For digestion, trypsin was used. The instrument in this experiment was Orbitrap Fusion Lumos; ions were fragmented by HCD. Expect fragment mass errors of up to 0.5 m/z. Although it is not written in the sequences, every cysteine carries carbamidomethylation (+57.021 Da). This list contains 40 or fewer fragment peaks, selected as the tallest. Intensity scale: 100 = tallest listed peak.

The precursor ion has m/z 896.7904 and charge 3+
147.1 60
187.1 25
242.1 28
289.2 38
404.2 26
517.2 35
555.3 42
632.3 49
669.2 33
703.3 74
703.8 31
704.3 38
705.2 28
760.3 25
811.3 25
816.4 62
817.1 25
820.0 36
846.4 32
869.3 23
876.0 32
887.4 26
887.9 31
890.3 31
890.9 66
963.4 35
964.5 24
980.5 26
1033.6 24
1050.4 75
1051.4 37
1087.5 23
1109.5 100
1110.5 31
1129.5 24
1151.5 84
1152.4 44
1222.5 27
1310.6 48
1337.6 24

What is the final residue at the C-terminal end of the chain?
R, arginine.

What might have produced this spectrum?
  GIIRPGSLDAEIDSLTSM[+15.9949]LADLDGGR (0.99)

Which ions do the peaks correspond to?
289.2: y(3)+, 404.2: y(4)+, 517.2: y(5)+, 555.3: b(11)++, 632.3: y(6)+, 669.2: b(13)++, 703.3: y(7)+, 703.8: b(14)-H2O++, 760.3: b(15)-H2O++, 811.3: b(16)-H2O++ or b(16)-NH3++, 816.4: y(8)+, 820.0: b(16)++, 890.3: y(17)++, 963.4: y(9)+, 964.5: y(9)+ isotope, 980.5: b(10)+, 1050.4: y(10)+, 1051.4: y(10)+ isotope, 1109.5: b(11)+, 1110.5: b(11)+ isotope, 1151.5: y(11)+, 1152.4: y(11)+ isotope, 1222.5: b(12)+, 1337.6: b(13)+

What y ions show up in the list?
y3, y4, y5, y6, y7, y8, y9, y10, y11 and y17.